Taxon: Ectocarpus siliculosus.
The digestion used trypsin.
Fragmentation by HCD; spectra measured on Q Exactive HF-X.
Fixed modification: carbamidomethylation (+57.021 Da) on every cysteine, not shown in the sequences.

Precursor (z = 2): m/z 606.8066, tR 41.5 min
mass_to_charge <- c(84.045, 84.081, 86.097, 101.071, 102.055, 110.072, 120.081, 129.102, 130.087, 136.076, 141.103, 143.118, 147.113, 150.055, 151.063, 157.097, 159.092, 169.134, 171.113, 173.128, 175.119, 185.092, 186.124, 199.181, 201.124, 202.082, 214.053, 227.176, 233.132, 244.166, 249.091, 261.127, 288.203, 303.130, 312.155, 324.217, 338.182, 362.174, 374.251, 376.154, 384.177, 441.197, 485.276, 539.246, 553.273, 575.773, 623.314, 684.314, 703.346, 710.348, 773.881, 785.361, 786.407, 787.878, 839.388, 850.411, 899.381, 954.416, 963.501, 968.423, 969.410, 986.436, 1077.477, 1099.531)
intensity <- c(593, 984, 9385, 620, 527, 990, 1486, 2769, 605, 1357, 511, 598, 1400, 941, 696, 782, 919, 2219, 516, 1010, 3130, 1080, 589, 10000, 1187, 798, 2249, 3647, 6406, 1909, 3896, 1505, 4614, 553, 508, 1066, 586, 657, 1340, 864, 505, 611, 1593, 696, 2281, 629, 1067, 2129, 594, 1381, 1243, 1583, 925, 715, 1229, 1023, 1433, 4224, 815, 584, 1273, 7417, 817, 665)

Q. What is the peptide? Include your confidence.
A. LLSNTMSQYR
Conf.: 99%

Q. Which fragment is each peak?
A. 175.119 = y1, 338.182 = y2, 553.273 = y4, 684.314 = y5, 785.361 = y6, 986.436 = y8, 227.176 = b2, 384.177 = y6-H2O(2+), 441.197 = y7-H2O(2+), 968.423 = y8-H2O, 969.410 = y8-NH3, 199.181 = a2, 173.128 = internal LS-CO, 201.124 = internal LS, 202.082 = internal SN, 303.130 = internal SNT, 84.045 = immonium Q-NH3, 86.097 = immonium L/I, 101.071 = immonium Q, 136.076 = immonium Y
Probably mixed in: M(ox)IDESGYDIR [z=2] - 261.127 = b2, 288.203 = y2, 376.154 = b3, 623.314 = y5, 710.348 = y6, 839.388 = y7, 954.416 = y8